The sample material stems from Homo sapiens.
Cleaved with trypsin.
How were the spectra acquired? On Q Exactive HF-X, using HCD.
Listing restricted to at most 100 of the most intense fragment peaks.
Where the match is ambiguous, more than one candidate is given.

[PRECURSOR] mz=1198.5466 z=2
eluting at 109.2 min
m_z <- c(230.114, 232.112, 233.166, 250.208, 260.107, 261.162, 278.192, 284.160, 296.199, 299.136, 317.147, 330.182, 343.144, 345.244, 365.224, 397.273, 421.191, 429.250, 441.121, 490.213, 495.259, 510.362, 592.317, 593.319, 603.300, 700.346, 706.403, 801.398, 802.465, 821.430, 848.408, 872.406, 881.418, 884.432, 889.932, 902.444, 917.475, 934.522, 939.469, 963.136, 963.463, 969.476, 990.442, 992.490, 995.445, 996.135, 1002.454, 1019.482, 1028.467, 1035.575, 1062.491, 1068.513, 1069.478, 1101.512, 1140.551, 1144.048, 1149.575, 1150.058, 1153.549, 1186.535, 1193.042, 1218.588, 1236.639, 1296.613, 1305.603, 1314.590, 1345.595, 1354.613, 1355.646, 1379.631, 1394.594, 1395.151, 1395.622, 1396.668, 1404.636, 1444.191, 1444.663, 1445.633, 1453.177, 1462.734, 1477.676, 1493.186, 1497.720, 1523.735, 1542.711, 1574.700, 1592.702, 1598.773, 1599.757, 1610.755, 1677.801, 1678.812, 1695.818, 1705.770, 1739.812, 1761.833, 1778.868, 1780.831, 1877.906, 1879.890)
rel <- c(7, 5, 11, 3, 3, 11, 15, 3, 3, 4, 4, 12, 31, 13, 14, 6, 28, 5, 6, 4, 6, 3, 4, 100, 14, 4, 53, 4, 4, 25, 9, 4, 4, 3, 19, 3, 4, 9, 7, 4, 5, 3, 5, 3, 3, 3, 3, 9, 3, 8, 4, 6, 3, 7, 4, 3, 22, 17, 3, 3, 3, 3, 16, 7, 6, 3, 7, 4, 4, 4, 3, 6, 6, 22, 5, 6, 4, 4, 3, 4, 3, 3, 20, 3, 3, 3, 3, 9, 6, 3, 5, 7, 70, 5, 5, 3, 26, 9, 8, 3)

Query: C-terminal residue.
Arginine (R)

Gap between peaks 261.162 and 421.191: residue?
A difference of 160.029 is observed; it matches cysteine (C) with carbamidomethylation, residue mass 160.031.

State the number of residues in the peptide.
The peptide has 20 residues.

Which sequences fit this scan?
  FIC[Carbamidomethyl]VT[Phospho]PTTC[Carbamidomethyl]SNTIDLPMSPR[Label:13C(6)] (99%)

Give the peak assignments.
278.192 y2
365.224 y3
593.319 y5
706.403 y6
821.430 y7
934.522 y8
1236.639 y11
1396.668 y12
1497.720 y13
1598.773 y14
1695.818 y15
848.408 y15^2
261.162 b2
421.191 b3
1379.631 y12-17
1677.801 y15-18
1778.868 y16-98
889.932 y16-98^2
939.469 y17-98^2
1019.482 y18-98^2
603.300 b5-98
700.346 b6-98
801.398 b7-98
902.444 b8-98
1477.676 b13-98
1592.702 b14-98
233.166 a2
232.112 internal C[Carbamidomethyl]V-28
260.107 internal C[Carbamidomethyl]V
441.121 internal C[Carbamidomethyl]VT[Phospho]
1678.812 y15-18 isotope

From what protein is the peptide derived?
Signal transducer and activator of transcription 3 (STAT3, P40763), residues 710 to 729.

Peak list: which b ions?
b2 and b3.